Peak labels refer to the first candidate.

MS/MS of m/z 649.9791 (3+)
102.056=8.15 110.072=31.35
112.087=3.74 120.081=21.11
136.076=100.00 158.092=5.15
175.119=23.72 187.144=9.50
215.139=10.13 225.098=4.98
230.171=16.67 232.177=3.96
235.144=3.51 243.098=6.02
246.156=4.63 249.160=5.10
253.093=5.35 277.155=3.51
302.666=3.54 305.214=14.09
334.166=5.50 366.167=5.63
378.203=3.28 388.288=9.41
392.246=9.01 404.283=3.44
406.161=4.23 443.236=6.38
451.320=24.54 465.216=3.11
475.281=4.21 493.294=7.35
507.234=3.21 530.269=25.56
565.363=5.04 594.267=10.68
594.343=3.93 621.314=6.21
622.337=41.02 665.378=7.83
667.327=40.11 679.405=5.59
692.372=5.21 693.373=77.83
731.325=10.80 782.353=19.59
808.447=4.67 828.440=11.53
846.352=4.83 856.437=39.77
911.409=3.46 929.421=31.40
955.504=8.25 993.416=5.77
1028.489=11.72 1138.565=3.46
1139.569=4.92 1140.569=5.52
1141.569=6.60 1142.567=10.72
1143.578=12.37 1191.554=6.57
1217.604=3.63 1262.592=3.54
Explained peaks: 102.056 -> immonium E, 110.072 -> immonium H, 112.087 -> immonium R-NH3, 120.081 -> immonium F, 136.076 -> immonium Y, 158.092 -> y1-NH3+, 175.119 -> y1+, 225.098 -> internal-HS, 246.156 -> y2+, 253.093 -> internal-DH, 305.214 -> whole tag, 334.166 -> y6-CH4SO++, 366.167 -> y6++, 392.246 -> b1+, 443.236 -> y4-CH4SO+, 475.281 -> b2-H2O+, 493.294 -> b2+, 507.234 -> y4+, 530.269 -> y5-CH4SO+, 594.267 -> y5+, 594.343 -> a3+, 622.337 -> b3+, 665.378 -> a4+, 667.327 -> y6-CH4SO+, 693.373 -> b4+, 731.325 -> y6+, 782.353 -> y7-CH4SO+, 828.440 -> a5+, 846.352 -> y7+, 856.437 -> b5+, 929.421 -> y8-CH4SO+, 955.504 -> b6+, 993.416 -> y8+, 1028.489 -> y9-CH4SO+, 1191.554 -> y10-CH4SO+, 1217.604 -> b8+, 1262.592 -> y11-CH4SO+
Rank 1: [TMTpro]-STEAYVFDHSNM[Oxidation]AR
Match confidence: 99%
Other candidates: nothing close
Mods: a TMTpro tag on the N-terminus and oxidation on M12 | Molecular formula: C77[13C]7H127N21[15N]2O28S | Theoretical neutral mass: 1946.9117 Da | Bonds covered: 12 of 13 | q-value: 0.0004 | Observed mass: 1946.915 Da | Residues whose order the peaks leave open: N11-M12

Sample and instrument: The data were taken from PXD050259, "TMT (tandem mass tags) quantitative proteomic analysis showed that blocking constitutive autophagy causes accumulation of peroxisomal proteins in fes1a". Species: Arabidopsis thaliana. Conditions of this sample: material: seedlings; medium: MS solid medium. Digest: trypsin. Fragment spectra were generated by HCD and measured on Q Exactive HF.